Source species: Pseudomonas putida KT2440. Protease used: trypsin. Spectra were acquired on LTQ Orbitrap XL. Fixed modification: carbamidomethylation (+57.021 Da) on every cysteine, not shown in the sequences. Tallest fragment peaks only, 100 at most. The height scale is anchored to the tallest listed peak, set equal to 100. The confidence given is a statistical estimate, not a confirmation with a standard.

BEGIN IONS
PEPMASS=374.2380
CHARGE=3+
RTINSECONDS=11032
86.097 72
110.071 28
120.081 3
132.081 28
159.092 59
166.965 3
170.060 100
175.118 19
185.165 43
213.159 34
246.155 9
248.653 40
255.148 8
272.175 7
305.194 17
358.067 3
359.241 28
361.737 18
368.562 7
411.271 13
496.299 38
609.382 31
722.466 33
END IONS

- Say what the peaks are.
  175.118 [y1 +R], 246.155 [y2 +A], 359.241 [y3 +L], 496.299 [y4 +H], 248.653 [y4(2+)], 609.382 [y5 +L], 305.194 [y5(2+)], 722.466 [y6 +L], 361.737 [y6(2+)], 411.271 [y7(2+) +V], 272.175 [a2], 368.562 [p-17(3+)], 185.165 [internal LV-28], 213.159 [internal LV], 86.097 [immonium L/I], 110.071 [immonium H], 159.092 [immonium W]

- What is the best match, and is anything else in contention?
  WLVLLHLAR - 99%

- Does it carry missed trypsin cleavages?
  The peptide contains none.

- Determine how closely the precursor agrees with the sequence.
  Calculated m/z: 374.2378; error: +0.4 ppm.

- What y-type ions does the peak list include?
  y1, y2, y3, y4, y5, y6 and y7.

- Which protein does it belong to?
  Transcriptional regulator, MarR family (PP_4515, Q88EF0), residues 39 to 47.